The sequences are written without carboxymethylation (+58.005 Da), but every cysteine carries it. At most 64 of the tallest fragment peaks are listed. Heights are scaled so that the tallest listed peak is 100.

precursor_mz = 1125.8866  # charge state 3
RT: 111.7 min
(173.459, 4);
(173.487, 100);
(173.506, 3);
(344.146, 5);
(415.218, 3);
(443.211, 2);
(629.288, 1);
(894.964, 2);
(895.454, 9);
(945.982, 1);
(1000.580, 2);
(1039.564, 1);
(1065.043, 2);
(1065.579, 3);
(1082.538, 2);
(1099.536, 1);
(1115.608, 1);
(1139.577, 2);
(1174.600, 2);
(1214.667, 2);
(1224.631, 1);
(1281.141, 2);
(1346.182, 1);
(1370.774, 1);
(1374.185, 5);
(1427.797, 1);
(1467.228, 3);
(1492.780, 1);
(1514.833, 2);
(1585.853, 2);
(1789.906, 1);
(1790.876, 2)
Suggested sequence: IDDVWGENVALSWTPPKDDGN[Deamidated]AAITGYTIQK
Confidence in the match: 0.75
Neutral mass: 3374.638 Da
Assigned peaks:
344.146 → b3
415.218 → a4
443.211 → b4
629.288 → b5
895.454 → y17^2
945.982 → y18^2
1065.579 → y10
1082.538 → y20^2
1174.600 → y22^2
1281.141 → y24^2
1374.185 → y26^2
1467.228 → y27^2
1789.906 → y17

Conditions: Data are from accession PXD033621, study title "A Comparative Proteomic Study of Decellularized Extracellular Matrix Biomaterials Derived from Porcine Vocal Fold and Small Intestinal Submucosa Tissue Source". The sample is from Sus scrofa. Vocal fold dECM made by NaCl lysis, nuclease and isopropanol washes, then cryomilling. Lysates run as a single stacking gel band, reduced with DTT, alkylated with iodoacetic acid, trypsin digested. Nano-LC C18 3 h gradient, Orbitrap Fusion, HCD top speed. Digestion: trypsin. The peptides were measured on Orbitrap Fusion.